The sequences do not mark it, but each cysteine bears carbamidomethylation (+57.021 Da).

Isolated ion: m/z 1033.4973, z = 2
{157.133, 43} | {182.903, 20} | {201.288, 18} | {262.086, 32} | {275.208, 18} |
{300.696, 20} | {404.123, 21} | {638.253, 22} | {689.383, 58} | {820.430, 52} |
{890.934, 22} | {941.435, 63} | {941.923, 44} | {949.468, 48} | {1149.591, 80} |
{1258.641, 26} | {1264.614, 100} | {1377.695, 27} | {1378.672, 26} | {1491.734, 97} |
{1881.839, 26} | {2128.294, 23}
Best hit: AITCENLDSLEMGEEVKK
Posterior probability: 0.99
Modifications: only the fixed ones
Formula: C85H144N22O33S2
Matched intensity: 72%
Cleavages seen: 9 of 17
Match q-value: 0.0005
From protein: Uncharacterized lipoprotein aq_1262 (aq_1262, O67301)
Residues: 407-424
Neutral mass: 2064.980 Da
Identified fragments: 1264.61 y11, 1491.73 y13, 1149.59 y10, 941.44 y16^2, 689.38 y6, 820.43 y7, 949.47 y8, 157.13 a2, 262.09 int TC, 1377.70 y12, 404.12 int CEN, 275.21 y2

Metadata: Taxon: Aquifex aeolicus. Conditions of this sample: strain: VF5; material: cells; medium: SME mineral medium with thiosulfate under H2/CO2; time: late exponential phase; extract: total protein extract (5% SDS), S-Trap digestion. Peptides were generated by digestion with trypsin. Instrument used: Q Exactive. Fragmentation used: HCD.